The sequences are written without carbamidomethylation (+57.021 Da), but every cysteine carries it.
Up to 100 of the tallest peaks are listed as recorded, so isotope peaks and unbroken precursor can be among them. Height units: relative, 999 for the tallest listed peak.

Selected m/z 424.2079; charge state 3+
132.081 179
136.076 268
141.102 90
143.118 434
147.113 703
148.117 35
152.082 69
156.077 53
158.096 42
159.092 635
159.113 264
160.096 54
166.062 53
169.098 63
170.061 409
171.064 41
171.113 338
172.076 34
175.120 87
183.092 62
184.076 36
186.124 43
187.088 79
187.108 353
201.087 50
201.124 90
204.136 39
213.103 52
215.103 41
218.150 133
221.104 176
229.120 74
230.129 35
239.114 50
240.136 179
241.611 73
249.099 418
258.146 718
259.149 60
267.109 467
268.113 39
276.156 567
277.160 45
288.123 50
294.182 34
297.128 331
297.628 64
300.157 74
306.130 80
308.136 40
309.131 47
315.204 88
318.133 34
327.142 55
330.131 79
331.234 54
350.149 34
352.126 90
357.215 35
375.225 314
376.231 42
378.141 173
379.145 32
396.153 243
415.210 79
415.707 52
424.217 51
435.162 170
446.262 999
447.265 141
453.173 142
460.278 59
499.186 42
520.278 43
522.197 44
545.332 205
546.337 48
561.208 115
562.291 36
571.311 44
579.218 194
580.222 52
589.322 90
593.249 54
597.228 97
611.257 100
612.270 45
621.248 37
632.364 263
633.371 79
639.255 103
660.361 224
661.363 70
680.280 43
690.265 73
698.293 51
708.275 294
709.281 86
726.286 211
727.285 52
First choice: EHEGWSVAVEK
Confidence in the match: 0.99
Modified residues: none
Molecular formula: C56H83N15O19
Calculated mass: 1269.5990 Da
Mass error: +2.3 ppm
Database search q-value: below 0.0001
Source protein: Uncharacterized protein (A0A8R2ALN4)
Location: 84-94
Protein's organism: Bombyx mori
Order not shown by the fragments: E1-H2
Fragment assignments: y1 147.113, y2 276.156, y3 375.225, y4 446.262, y5 545.332, y6 632.364, b2 267.109, b3 396.153, b4 453.173, b5 639.255, b6 726.286, y2-H2O 258.146, y3-H2O 357.215, b2-H2O 249.099, b3-H2O 378.141, b4-H2O 435.162, b5-H2O 621.248, b6-H2O 708.275, a2 239.114, a5 611.257, a6 698.293, internal VA-CO 143.118, internal SV-CO 159.113, internal SV-H2O 169.098, internal VA 171.113, internal SV 187.108, internal VE-CO 201.124, internal VE 229.120, internal AVE 300.157, imm(W) 159.092, y1 M+1 148.117, imm(W) M+1 160.096, y2-H2O M+1 259.149, b2 M+1 268.113, y2 M+1 277.160, y3 M+1 376.231, b3-H2O M+1 379.145, y4 M+1 447.265, y5 M+1 546.337, y6 M+1 633.371, b6-H2O M+1 709.281, b6 M+1 727.285

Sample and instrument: Source species: Bombyx mori. Conditions of this sample: material: whole animal; time: pupa, day 3 post-pupation; stage: pupa. For digestion, trypsin was used. Mass spectrometer Orbitrap Exploris 480, fragmentation HCD.